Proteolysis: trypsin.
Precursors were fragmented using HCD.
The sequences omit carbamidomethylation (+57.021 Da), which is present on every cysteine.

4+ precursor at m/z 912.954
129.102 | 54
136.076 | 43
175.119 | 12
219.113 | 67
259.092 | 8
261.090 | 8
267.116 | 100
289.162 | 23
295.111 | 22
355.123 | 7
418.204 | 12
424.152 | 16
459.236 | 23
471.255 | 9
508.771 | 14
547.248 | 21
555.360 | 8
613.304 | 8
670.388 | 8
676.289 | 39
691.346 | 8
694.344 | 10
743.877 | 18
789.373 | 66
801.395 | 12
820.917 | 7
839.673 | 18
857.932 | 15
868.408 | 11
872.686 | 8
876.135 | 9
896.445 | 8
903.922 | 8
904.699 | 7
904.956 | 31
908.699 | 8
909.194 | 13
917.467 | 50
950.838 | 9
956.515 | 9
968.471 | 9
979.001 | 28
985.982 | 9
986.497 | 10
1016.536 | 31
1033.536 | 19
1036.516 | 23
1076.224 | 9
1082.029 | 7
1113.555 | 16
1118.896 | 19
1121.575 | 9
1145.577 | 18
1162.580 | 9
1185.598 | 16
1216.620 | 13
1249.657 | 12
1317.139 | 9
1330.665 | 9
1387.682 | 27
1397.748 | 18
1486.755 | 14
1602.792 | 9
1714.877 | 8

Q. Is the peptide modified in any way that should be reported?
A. None.

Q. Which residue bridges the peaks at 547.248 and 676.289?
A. Gap 129.041: glutamate (E), residue mass 129.043.

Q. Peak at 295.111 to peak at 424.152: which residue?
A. That is a gap of 129.041, so it matches glutamate (E) (residue mass 129.043).

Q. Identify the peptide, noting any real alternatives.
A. YMEENDQLKKGAAVDGGKLDVGNAEVKLEEENR - very strong, 99%

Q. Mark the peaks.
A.
mz,ion
136.076,imm. Y
175.119,y1
259.092,internal-EE
261.090,internal-ME
267.116,a2
289.162,y2
295.111,b2
418.204,y3
424.152,b3
459.236,y7 2+
508.771,y8 2+
547.248,y4
676.289,y5
691.346,y19 3+
694.344,y12 2+
743.877,y13 2+
789.373,y6
801.395,y14 2+
857.932,y15 2+
876.135,y25 3+
903.922,b17 2+
908.699,prec-NH3 4+
917.467,y7
956.515,y27 3+
979.001,y18 2+
1016.536,y8
1036.516,y19 2+
1082.029,b20 2+
1118.896,y31 3+
1121.575,y21 2+
1145.577,y9
1162.580,y32 3+
1185.598,y23 2+
1216.620,y10
1249.657,y24 2+
1317.139,b25 2+
1330.665,y11
1387.682,y12
1486.755,y13
1714.877,y15

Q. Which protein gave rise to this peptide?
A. B-cell receptor-associated protein 31 (BCAP31, P51572), residues 150 to 182.